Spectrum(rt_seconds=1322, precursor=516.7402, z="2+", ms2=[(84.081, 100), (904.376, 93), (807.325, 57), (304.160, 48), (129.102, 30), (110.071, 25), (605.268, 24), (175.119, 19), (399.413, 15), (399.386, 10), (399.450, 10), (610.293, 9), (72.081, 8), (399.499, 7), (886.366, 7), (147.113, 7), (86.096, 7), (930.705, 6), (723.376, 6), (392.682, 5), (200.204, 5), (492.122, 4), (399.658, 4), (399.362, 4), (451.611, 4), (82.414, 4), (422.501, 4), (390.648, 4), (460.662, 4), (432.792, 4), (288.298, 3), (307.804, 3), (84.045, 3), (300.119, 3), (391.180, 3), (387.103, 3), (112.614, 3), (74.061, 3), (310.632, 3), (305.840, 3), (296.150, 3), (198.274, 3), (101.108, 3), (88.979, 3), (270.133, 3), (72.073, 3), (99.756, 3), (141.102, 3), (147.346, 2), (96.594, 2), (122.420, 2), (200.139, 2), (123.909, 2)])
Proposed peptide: KPSDWDER, 0.99
Mods: none; Formula: C44H65N13O16; Bond coverage: 5 of 7; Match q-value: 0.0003; Protein: SmIrV1 protein (Q04702); Protein positions: 261-268; Neutral mass: 1031.466 Da; Residues whose order the peaks leave open: S3-D4, W5-D6
Fragment ions: E-H2O immonium (84.045), K-NH3 immonium (84.081), a1 (101.108), y1 (175.119), internal PSD (300.119), y2 (304.160), y4 (605.268), y6 (807.325), y7-H2O (886.366), y7 (904.376)

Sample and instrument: The sample under study is from Schistosoma mansoni. Conditions of this sample: material: esophageal fragment of adult worm; time: adult, 45 days after mouse infection. Cleavage enzyme: trypsin. Mass spectrometer: Q Exactive HF.